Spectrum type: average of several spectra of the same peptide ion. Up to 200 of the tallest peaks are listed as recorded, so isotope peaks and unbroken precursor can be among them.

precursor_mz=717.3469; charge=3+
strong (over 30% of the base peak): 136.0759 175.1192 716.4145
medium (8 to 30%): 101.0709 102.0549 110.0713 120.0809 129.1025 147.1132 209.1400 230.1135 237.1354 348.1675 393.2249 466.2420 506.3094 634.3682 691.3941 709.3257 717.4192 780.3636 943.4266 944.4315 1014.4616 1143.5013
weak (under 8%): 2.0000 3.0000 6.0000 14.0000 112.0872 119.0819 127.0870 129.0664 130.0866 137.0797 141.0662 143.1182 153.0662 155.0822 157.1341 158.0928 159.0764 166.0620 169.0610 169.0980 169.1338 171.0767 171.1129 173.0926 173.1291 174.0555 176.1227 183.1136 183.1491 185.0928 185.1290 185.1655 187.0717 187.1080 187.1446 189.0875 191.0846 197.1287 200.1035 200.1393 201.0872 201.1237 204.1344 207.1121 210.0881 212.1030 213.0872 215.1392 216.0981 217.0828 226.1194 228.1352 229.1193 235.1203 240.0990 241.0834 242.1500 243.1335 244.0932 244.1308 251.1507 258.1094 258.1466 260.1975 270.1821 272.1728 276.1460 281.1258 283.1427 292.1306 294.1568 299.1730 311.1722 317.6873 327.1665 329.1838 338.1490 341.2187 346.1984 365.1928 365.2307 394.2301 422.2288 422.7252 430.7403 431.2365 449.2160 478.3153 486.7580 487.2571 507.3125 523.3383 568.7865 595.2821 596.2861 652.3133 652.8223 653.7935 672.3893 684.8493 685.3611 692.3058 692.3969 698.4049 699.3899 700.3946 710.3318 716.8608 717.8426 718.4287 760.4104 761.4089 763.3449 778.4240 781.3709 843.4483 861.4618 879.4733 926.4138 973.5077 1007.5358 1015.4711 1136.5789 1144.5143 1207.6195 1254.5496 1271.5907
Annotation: 101.0709 [Imm-Q]; 102.0549 [Imm-E]; 110.0713 [Imm-H]; 112.0872 [Imm-R-NH3]; 136.0759 [Imm-Y]; 137.0797 [Imm-Y isotope]; 158.0928 [y1-NH3]; 171.0767 [int. ST-H2O]; 173.0926 [int. EA-CO]; 175.1192 [y1]; 176.1227 [y1 isotope]; 189.0875 [int. ST]; 201.0872 [int. EA]; 209.1400 [a2]; 212.1030 [int. TQ-H2O]; 216.0981 [int. NE-CO]; 230.1135 [int. TQ]; 237.1354 [b2]; 240.0990 [int. QE-H2O]; 242.1500 [int. LQ]; 244.0932 [int. NE]; 258.1094 [int. QE]; 270.1821 [int. GVL]; 276.1460 [b3-H2O]; 292.1306 [int. TW[Trp->Kynurenin]]; 294.1568 [b3]; 299.1730 [int. LQG]; 317.6873 [b6^2+]; 341.2187 [int. VLQ]; 346.1984 [b7^2+]; 348.1675 [y2-NH3]; 365.1928 [y2]; 365.2307 [a4]; 393.2249 [b4]; 394.2301 [b4 isotope]; 431.2365 [b9-H2O^2+]; 449.2160 [y3-NH3]; 466.2420 [y3]; 478.3153 [a5]; 506.3094 [b5]; 507.3125 [b5 isotope]; 568.7865 [b11^2+]; 595.2821 [y4]; 596.2861 [y4 isotope]; 634.3682 [b6]; 691.3941 [b7]; 692.3058 [y5-NH3]; 692.3969 [b7 isotope]; 709.3257 [y5]; 710.3318 [y5 isotope]; 760.4104 [b8-H2O]; 763.3449 [y6-NH3]; 778.4240 [b8]; 780.3636 [y6]; 781.3709 [y6 isotope]; 861.4618 [b9-H2O]; 879.4733 [b9]; 926.4138 [y7-NH3]; 943.4266 [y7]; 944.4315 [y7 isotope]; 1007.5358 [b10]; 1014.4616 [y8]; 1015.4711 [y8 isotope]; 1136.5789 [b11]; 1143.5013 [y9]; 1144.5143 [y9 isotope]; 1207.6195 [b12]; 1254.5496 [y10-NH3]
Peptide candidates: {"HVGVLQGSTQEAYANETW[Trp->Kynurenin]R": "almost certain, 99%"}
Theoretical neutral mass: 2149.0188 Da; Matched intensity: 56%; Bonds covered: 17 of 18; Protein match: Lysine/arginine/ornithine-binding periplasmic protein (argT, P09551); Residues: 135-153; Protein's organism: Escherichia coli; Stretches of unproven order: H1-V2

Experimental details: The specimen is from Escherichia coli. Fragmentation = HCD.